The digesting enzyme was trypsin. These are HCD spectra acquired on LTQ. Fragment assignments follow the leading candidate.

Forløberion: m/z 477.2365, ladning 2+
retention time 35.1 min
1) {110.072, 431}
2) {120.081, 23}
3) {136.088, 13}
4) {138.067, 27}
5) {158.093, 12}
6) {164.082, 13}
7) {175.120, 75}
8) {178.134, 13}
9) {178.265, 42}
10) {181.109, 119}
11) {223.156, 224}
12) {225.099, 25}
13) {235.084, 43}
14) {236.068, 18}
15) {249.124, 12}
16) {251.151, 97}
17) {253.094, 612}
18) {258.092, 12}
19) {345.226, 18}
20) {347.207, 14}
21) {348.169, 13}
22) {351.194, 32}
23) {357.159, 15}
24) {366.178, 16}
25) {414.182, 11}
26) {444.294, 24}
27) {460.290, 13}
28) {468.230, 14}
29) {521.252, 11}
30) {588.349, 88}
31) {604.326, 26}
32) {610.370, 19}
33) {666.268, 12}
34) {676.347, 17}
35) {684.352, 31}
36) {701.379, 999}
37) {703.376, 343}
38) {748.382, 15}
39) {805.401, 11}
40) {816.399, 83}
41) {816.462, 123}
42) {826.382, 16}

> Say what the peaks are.
y1 = 175.120, y3 = 345.226, y4 = 444.294, y5 = 604.326, y6 = 701.379, y6++ = 351.194, y7 = 816.399, b2 = 253.094, b6 = 666.268, y1-NH3 = 158.093, y6-NH3 = 684.352, b2-H2O = 235.084, a2 = 225.099, precursor-H2O++ = 468.230, PC[Carbamidomethyl] internal = 258.092, PC[Carbamidomethyl]V internal = 357.159, PC[Carbamidomethyl]VG internal = 414.182, imm H = 110.072

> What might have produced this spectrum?
HDPC[Carbamidomethyl]VGIR
Chance of being right: 0.99
Likely also present: HIDQLTAR, charge 2, m/z 477.26; its peaks: b2 = 251.151, y3 = 347.207, b3 = 366.178, y4 = 460.290, y5 = 588.349, y6 = 703.376, y7 = 816.462